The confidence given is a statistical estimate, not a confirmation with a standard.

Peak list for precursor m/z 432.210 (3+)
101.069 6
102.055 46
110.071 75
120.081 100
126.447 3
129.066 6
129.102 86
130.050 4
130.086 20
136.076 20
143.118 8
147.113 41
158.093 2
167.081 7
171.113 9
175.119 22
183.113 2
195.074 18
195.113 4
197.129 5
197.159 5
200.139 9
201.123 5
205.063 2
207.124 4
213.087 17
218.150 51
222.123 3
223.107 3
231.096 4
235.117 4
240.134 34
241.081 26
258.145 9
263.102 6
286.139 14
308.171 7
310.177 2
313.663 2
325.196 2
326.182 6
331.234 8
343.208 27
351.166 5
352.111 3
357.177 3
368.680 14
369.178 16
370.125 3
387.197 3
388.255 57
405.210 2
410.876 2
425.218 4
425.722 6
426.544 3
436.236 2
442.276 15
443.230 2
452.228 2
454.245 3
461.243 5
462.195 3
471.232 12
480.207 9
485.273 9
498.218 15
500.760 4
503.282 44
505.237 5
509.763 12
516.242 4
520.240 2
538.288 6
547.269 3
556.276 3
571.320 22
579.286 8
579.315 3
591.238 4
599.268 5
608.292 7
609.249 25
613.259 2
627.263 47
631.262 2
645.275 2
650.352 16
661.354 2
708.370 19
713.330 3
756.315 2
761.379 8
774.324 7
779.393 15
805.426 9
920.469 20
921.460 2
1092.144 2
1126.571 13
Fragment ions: 147.113 = y1; 218.150 = y2; 331.234 = y3; 388.255 = y4; 503.282 = y5; 650.352 = y6; 779.393 = y7; 454.245 = y8²⁺; 645.275 = b5; 129.102 = y1-H2O; 130.086 = y1-NH3; 200.139 = y2-H2O; 201.123 = y2-NH3; 485.273 = y5-H2O; 761.379 = y7-H2O; 509.763 = y9-H2O²⁺; 241.081 = b2-H2O; 370.125 = b3-H2O; 498.218 = b4-H2O; 627.263 = b5-H2O; 774.324 = b6-H2O; 102.055 = a1; 231.096 = a2; 143.118 = internal GL-CO; 171.113 = internal GL; 240.134 = internal EK-H2O; 258.145 = internal EK; 263.102 = internal FD; 286.139 = internal DGL; 357.177 = internal DGLA; 405.210 = internal KEF; 520.240 = internal KEFD; 120.081 = imm F
Sequences that fit:
1. EEEKEFDGLAK (99%)
Modified residues: none; Molecular formula: C56H87N13O22; Monoisotopic mass: 1293.6089 Da; Share of listed intensity explained: 57%; Bonds covered: 8 of 10; Protein: Histidine kinase/HSP90-like ATPase domain-containing protein (SMACR_04445, A0A8S8ZWW4); Position in protein: 541-551; Neutral mass: 1293.608 Da; Termini: one end was not made by the enzyme; Order not shown by the fragments: none

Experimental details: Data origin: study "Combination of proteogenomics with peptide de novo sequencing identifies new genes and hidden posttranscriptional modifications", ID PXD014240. organism=Sordaria macrospora. Recorded for this sample: strain: R19027 (wild type); genotype: wild type; genome: PRJNA391581; material: mycelium; time: 7 days; medium: BMM liquid medium; method: trypsin digestion, pH 8. The proteins underwent trypsin digestion.